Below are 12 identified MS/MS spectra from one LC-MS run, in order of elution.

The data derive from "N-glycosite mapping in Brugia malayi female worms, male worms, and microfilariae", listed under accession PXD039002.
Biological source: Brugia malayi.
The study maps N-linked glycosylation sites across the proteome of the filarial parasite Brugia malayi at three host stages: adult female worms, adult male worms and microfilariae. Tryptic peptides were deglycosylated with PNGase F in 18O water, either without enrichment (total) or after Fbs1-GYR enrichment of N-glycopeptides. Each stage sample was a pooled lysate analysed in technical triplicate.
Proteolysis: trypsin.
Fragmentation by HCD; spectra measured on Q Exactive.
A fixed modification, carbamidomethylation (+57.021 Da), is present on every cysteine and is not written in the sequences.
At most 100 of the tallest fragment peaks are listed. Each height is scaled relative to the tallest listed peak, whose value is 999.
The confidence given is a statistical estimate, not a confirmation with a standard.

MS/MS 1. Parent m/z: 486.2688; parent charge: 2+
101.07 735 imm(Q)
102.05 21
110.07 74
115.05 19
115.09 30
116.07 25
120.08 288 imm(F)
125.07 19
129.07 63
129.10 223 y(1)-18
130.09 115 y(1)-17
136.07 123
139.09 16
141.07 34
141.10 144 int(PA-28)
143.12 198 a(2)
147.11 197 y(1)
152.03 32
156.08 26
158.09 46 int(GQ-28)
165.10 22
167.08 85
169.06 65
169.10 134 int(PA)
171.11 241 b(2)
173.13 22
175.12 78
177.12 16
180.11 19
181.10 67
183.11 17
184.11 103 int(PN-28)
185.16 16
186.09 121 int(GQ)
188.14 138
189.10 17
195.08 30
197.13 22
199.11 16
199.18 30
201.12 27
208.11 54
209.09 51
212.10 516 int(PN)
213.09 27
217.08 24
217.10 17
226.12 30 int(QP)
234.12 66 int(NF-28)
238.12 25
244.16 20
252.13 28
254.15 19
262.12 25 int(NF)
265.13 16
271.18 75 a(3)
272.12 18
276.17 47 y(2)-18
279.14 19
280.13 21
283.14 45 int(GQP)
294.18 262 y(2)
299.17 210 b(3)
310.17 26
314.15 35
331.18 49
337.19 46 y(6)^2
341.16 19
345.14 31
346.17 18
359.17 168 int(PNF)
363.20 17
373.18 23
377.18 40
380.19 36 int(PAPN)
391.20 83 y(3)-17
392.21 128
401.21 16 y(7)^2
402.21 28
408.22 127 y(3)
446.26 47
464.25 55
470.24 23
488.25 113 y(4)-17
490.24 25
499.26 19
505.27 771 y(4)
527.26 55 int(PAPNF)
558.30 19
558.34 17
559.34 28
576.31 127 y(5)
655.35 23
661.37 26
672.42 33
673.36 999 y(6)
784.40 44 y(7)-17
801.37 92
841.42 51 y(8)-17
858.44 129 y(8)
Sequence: IGQPAPNFK
Assignment confidence: 99%
Competing matches: none close
Monoisotopic mass: 970.5236 Da
Precursor mass error: -0.6 ppm
Peptide ends: one end was not made by the enzyme

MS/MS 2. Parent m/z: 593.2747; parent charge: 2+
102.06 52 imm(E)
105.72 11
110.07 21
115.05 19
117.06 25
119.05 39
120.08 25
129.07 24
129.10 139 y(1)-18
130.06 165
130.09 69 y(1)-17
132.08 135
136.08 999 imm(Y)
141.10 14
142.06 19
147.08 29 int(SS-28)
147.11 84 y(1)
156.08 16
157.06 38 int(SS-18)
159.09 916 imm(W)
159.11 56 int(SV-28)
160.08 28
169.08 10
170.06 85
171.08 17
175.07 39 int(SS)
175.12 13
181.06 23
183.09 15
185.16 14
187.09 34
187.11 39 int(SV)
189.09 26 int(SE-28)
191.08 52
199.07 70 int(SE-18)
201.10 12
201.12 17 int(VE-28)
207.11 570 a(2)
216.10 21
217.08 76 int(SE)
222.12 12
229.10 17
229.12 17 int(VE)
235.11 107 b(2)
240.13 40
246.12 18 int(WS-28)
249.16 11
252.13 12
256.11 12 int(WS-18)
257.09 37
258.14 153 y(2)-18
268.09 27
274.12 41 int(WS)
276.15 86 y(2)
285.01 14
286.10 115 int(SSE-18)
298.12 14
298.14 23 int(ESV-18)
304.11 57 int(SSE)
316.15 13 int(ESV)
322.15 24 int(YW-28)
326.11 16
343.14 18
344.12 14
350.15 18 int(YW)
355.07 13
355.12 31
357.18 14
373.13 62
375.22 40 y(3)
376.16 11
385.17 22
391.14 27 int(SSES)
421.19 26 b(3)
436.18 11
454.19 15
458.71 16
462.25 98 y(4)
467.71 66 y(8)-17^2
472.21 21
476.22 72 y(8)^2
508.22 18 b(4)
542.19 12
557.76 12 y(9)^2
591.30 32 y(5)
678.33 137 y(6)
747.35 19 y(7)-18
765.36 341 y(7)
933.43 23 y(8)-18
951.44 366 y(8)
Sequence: AYWSSESVEK
Assignment confidence: 99%
Competing matches: none close
Monoisotopic mass: 1184.5350 Da
Precursor mass error: -0.1 ppm
Peptide ends: one end was not made by the enzyme

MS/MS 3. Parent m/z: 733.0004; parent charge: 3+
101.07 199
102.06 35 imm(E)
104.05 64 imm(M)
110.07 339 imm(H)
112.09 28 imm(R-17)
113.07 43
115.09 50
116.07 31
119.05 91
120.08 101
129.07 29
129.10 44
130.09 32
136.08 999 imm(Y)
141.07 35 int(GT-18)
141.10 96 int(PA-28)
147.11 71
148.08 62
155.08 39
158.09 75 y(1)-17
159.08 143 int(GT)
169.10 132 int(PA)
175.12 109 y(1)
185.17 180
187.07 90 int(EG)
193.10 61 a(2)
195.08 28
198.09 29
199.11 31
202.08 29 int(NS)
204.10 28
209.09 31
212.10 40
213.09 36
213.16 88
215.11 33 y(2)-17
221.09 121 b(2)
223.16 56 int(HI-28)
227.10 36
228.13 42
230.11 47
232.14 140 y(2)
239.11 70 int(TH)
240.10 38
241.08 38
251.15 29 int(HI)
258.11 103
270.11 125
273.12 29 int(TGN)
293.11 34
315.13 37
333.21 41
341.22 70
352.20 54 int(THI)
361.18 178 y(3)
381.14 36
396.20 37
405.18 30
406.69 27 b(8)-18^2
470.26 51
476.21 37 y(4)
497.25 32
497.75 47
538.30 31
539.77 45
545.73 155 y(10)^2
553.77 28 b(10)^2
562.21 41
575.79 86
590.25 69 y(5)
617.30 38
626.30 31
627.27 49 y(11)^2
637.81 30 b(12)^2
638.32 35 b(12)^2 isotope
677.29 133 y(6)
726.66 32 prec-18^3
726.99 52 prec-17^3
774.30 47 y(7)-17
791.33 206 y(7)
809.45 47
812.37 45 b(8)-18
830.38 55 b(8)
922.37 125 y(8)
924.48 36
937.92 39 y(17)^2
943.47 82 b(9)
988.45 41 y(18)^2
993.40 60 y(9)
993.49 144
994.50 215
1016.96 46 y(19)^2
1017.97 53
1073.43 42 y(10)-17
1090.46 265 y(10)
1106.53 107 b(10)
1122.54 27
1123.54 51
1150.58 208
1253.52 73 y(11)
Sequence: YGTGNVTHIYPAMNSNDEGR at M+1
Assignment confidence: 99%
Competing matches: none close
Monoisotopic mass: 2194.9702 Da

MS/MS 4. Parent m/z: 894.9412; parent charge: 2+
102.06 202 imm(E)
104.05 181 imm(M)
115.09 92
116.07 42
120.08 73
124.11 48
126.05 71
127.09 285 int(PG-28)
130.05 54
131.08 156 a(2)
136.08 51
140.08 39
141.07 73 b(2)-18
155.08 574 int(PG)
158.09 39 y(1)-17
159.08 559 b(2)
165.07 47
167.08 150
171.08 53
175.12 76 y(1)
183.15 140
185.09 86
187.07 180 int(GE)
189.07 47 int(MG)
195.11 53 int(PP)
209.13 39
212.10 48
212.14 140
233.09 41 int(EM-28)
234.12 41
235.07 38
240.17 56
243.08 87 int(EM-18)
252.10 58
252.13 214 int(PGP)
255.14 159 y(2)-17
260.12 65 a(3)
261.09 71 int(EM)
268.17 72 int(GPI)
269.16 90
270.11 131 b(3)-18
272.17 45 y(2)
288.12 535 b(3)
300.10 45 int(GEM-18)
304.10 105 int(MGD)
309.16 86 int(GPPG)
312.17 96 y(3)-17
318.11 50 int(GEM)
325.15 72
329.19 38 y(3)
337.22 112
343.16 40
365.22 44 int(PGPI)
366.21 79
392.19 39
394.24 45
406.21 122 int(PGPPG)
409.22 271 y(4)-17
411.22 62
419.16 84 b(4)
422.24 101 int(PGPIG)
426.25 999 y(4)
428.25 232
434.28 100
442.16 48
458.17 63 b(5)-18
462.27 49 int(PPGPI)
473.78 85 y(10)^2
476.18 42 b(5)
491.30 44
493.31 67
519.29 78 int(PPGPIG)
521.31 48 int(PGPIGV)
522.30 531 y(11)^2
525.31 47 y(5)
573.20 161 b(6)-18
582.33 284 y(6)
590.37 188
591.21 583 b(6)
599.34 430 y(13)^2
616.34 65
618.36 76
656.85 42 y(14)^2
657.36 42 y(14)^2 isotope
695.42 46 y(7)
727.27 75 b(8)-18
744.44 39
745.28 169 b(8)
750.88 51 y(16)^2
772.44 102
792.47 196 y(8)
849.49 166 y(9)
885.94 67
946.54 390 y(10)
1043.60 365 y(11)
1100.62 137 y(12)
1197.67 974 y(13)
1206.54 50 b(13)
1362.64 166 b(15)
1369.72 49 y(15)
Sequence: TGEMGDPGPPGPIGVPGPR at M+1
Assignment confidence: 99%
Competing matches: none close
Monoisotopic mass: 1786.8672 Da

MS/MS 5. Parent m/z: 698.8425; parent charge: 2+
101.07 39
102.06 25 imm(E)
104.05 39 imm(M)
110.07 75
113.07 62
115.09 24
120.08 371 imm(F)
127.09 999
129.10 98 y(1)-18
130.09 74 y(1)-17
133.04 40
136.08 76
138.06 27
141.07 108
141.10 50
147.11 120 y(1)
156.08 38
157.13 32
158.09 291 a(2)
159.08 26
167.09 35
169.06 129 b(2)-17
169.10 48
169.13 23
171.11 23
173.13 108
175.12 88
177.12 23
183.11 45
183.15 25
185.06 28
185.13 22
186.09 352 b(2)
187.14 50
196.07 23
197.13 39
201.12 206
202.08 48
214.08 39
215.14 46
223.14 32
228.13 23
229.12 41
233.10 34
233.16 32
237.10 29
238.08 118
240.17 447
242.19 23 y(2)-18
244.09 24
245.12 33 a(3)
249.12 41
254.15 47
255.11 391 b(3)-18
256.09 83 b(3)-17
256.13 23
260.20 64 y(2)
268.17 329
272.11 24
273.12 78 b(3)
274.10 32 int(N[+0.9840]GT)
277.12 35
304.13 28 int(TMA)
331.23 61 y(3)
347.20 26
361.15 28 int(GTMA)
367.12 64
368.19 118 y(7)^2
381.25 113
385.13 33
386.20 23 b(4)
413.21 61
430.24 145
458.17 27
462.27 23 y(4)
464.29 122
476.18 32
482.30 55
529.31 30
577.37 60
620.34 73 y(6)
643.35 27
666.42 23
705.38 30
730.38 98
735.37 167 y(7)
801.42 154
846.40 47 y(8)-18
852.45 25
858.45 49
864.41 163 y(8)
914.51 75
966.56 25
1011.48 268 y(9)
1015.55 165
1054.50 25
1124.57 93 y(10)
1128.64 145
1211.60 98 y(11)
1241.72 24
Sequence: NASLFEN[+0.9840]GTMALK
Assignment confidence: 99%
Competing matches: none close
Monoisotopic mass: 1395.6704 Da
Precursor mass error: +0.0 ppm
Taxon: Brugia malayi

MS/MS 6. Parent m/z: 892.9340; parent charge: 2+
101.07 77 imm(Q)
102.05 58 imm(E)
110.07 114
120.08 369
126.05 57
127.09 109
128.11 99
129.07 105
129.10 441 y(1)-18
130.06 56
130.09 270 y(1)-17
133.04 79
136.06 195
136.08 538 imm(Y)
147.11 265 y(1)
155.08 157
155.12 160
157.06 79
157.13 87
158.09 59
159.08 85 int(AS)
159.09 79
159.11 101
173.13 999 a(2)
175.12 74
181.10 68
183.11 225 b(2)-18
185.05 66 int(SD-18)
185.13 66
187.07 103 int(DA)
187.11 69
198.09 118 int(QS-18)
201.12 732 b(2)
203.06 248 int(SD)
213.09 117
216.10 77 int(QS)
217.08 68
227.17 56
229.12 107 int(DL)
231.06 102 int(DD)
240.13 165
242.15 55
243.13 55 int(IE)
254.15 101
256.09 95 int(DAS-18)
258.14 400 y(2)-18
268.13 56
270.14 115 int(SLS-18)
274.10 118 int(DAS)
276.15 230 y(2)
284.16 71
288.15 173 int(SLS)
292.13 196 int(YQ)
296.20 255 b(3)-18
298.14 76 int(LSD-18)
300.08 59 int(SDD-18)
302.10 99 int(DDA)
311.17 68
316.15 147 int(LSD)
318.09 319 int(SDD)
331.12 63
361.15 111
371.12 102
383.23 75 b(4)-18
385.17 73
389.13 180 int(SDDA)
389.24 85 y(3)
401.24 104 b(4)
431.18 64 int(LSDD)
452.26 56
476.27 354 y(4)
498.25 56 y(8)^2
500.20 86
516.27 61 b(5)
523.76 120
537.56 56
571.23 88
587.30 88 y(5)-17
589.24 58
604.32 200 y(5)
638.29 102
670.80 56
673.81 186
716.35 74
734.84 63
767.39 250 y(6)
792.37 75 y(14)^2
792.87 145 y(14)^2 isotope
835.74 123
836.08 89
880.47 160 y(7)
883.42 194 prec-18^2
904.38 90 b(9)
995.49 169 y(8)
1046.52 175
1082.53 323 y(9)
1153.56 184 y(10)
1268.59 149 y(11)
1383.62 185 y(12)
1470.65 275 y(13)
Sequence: LSLSDDASDLYQSIEK at M+1
Assignment confidence: 99%
Competing matches: none close
Monoisotopic mass: 1782.8523 Da
Taxon: Brugia malayi

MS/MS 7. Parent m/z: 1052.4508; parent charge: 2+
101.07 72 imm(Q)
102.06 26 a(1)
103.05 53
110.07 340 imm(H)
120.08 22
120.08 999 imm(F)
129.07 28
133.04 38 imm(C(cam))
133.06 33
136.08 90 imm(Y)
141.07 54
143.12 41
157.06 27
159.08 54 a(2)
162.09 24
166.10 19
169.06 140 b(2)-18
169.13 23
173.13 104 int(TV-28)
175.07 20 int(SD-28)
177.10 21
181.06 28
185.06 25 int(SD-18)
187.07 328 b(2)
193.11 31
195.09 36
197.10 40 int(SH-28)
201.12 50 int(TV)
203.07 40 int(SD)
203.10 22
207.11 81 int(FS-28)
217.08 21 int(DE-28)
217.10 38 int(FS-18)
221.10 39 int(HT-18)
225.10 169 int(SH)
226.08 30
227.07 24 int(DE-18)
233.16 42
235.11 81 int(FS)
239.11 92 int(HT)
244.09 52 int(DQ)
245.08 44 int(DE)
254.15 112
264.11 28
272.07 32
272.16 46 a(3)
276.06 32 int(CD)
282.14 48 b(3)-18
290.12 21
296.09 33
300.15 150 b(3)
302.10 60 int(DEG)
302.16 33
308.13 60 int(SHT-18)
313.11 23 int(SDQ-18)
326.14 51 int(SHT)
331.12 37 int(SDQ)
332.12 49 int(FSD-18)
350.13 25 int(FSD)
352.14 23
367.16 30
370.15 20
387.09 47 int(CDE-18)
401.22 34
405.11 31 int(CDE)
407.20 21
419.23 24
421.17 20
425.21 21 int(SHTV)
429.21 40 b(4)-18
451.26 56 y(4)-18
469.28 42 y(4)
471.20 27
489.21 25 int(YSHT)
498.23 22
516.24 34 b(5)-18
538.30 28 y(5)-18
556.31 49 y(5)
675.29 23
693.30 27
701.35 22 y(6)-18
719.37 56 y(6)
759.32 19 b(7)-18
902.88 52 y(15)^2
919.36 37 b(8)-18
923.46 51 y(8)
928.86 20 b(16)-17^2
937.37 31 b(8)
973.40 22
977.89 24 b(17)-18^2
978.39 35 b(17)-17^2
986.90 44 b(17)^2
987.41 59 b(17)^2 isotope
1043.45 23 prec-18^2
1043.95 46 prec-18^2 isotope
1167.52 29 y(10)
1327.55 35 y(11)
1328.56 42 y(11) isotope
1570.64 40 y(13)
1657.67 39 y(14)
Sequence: EGIFSDQCDEGFYSHTVL
Assignment confidence: 99%
Competing matches: none close
Monoisotopic mass: 2102.8891 Da
Precursor mass error: -1.0 ppm
Peptide ends: one end was not made by the enzyme

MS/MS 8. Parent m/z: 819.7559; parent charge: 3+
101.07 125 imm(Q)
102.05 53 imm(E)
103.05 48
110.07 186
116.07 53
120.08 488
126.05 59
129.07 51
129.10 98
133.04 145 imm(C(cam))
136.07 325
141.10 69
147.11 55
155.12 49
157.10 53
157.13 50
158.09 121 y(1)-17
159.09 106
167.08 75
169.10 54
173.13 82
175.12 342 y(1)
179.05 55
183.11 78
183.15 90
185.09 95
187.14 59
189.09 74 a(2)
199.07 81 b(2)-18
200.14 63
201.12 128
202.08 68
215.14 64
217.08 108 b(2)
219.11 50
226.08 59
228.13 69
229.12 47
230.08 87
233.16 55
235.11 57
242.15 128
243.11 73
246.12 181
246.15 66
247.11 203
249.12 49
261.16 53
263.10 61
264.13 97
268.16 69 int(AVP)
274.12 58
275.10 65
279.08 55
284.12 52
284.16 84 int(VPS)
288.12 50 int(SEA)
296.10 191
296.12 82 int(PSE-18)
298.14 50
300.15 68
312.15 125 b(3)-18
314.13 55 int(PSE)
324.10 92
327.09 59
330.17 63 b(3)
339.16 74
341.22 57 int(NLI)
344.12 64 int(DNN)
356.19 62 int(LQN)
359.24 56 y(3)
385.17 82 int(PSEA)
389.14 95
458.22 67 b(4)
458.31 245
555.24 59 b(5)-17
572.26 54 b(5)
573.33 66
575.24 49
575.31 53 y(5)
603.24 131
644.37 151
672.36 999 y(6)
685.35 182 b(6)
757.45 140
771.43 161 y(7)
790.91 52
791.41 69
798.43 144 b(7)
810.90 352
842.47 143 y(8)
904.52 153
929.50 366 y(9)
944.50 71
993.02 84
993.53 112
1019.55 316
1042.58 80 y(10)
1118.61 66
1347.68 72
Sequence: DTLQNLILDNNCLSAVPSEALR at M+1
Assignment confidence: 98%
Competing matches: none close
Monoisotopic mass: 2455.2377 Da
Taxon: Brugia malayi

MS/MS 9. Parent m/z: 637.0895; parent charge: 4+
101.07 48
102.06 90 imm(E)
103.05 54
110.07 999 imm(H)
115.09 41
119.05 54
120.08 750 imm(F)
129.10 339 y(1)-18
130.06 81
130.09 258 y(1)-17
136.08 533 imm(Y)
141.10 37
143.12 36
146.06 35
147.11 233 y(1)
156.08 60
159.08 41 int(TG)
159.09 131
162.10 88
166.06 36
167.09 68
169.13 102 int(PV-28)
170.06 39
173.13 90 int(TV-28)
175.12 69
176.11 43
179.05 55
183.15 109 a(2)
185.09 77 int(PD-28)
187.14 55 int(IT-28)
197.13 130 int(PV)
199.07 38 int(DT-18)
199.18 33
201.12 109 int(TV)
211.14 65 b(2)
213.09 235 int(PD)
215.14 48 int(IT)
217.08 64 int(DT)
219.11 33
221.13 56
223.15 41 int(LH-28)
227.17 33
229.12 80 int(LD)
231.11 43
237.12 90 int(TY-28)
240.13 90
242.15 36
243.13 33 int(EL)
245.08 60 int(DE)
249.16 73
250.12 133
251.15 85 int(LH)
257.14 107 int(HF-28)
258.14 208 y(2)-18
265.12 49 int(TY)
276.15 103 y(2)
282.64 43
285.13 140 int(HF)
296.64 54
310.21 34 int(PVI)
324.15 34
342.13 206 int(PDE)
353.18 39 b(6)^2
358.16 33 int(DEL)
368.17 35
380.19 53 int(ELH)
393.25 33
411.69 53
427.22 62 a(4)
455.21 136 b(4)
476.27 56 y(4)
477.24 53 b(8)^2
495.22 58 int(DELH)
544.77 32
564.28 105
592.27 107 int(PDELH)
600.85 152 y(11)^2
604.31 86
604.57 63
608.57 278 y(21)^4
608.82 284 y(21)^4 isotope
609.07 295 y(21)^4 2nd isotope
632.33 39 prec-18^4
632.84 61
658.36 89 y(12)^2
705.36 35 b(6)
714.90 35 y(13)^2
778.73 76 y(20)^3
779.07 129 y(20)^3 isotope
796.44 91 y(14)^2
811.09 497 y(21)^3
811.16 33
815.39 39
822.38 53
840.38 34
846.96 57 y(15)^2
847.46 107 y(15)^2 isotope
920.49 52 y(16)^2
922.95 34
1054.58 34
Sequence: LPDELHFTYLDTTGRPVITVEK at M+1
Assignment confidence: 99%
Competing matches: none close
Monoisotopic mass: 2543.3272 Da
Taxon: Brugia malayi

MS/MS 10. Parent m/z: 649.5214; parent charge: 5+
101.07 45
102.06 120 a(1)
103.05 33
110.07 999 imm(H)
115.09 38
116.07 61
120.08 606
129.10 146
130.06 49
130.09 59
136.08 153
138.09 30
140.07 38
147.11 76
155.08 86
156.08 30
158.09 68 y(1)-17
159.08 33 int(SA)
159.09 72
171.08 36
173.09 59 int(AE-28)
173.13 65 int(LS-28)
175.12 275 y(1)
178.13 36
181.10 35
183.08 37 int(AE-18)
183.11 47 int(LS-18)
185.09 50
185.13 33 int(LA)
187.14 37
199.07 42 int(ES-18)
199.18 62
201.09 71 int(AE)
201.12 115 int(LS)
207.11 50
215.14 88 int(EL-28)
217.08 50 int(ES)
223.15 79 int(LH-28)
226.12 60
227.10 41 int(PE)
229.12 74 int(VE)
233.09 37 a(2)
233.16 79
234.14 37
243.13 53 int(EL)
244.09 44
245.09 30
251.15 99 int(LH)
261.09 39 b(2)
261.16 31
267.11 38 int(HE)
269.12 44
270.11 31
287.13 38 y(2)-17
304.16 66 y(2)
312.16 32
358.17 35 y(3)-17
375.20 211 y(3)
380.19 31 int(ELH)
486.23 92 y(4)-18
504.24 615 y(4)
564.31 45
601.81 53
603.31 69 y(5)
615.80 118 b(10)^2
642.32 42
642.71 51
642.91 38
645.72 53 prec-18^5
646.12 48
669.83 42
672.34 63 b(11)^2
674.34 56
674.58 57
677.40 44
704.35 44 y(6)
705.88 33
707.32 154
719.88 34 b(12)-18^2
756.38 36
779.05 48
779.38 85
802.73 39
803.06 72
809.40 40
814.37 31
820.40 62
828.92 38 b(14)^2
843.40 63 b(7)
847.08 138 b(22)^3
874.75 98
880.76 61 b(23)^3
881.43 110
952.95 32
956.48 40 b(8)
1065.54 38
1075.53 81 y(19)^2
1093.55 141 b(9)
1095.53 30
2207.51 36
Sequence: EMLSRPELHHILAELHETESADTVEAER at M+1
Assignment confidence: 90%
Competing matches: none close
Monoisotopic mass: 3241.5674 Da
Taxon: Brugia malayi

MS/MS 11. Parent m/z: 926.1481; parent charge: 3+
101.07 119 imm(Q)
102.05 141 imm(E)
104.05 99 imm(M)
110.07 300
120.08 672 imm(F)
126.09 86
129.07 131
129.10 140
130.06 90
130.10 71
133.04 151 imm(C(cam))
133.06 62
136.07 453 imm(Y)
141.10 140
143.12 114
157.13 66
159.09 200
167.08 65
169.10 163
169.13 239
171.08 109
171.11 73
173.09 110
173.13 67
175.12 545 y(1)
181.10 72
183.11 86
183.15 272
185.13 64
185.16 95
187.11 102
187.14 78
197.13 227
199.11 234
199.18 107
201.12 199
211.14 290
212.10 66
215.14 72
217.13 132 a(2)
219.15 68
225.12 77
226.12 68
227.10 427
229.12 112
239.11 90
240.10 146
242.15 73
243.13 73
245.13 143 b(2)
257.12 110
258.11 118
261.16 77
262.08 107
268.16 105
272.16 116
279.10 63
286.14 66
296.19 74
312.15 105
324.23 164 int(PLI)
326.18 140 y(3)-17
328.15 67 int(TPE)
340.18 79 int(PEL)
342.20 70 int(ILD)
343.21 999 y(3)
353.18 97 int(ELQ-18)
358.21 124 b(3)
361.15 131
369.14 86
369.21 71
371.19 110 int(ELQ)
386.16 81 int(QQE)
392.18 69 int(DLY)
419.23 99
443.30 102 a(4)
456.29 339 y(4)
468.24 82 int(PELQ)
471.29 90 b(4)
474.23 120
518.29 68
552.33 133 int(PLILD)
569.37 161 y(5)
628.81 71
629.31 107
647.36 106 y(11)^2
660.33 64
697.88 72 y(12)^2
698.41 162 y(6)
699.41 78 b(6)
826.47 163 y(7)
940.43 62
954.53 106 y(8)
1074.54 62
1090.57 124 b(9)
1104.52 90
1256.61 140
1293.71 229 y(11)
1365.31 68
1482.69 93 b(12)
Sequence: FPLILDLYDMCTPELQQELLPAR at M+1
Assignment confidence: 90%
Competing matches: none close
Monoisotopic mass: 2774.4023 Da

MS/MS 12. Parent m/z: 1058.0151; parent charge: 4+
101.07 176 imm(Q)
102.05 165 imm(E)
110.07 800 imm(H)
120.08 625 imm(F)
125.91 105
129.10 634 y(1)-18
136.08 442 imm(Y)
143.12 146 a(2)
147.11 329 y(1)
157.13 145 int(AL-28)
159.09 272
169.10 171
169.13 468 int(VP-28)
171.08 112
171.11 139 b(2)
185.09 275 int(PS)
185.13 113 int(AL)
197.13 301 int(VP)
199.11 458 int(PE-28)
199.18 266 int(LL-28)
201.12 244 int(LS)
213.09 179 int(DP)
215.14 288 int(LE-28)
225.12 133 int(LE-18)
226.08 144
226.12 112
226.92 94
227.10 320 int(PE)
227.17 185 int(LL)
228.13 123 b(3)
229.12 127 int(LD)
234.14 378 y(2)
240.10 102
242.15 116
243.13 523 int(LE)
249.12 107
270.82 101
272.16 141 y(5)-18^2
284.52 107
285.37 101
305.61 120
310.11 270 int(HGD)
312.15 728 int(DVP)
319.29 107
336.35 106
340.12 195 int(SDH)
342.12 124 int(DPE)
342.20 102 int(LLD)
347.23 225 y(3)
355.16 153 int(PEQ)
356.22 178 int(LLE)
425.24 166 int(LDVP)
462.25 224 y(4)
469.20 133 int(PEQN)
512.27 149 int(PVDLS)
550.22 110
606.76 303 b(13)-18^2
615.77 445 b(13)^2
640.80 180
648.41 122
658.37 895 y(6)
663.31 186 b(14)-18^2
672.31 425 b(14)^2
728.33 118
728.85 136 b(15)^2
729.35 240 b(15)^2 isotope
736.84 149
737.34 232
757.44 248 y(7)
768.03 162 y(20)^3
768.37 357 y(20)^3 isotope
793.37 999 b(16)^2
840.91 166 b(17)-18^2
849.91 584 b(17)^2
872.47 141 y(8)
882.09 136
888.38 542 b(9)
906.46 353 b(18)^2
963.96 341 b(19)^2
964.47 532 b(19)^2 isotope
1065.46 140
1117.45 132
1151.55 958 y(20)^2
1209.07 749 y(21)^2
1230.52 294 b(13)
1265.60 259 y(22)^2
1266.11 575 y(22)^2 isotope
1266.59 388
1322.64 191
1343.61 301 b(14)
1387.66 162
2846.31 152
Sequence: IGGTSYHGDPSSALLELLDPEQNTNFSDHFLDVPVDLSK at M+1
Assignment confidence: 90%
Competing matches: none close
Monoisotopic mass: 4227.0284 Da
Taxon: Brugia malayi